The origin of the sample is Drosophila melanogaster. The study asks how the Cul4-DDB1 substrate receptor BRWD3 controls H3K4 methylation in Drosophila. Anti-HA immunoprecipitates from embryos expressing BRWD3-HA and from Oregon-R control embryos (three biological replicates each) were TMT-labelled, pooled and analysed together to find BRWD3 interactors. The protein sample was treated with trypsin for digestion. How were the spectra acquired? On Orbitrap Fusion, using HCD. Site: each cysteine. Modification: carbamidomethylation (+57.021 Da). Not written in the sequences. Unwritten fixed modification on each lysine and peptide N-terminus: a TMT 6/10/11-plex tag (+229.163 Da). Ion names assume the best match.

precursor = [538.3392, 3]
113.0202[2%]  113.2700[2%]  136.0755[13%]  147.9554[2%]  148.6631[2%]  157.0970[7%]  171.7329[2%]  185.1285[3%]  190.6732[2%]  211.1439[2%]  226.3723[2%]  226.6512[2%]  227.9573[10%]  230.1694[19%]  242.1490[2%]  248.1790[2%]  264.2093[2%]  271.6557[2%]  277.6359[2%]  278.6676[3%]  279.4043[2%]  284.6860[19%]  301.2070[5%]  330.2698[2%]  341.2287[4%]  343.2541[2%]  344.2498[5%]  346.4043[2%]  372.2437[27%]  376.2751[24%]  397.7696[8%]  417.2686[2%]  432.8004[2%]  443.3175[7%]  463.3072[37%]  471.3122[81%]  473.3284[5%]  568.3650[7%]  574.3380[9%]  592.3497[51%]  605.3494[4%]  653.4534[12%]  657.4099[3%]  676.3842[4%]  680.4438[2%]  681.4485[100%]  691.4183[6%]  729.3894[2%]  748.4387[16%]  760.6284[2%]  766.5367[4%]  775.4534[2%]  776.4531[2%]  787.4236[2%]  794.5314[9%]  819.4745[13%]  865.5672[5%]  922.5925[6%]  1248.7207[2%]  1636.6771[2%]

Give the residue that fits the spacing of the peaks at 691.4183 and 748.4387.
The residue mass of glycine (G) is 57.0215, which matches the gap of 57.0204.

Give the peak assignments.
b5	681.4485
b3	471.3122
y3	592.3497
y2	463.3072
b2	372.2437
y1	376.2751
whole tag	230.1694
y5	748.4387
y6	819.4745
a5	653.4534
y3-H2O	574.3380
b6	794.5314
a3	443.3175
GV internal	157.0970
b4	568.3650
y4	691.4183
b8	922.5925
b1	301.2070
a2	344.2498
b7	865.5672
a6	766.5367
LA internal	185.1285
PL internal	211.1439
LAG internal	242.1490

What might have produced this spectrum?
AAVPLLAGVESK
Reliability: 99%

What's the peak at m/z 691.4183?
The signal at m/z 691.4183 is annotated y4: the last 4 residues (VESK), charge 1+.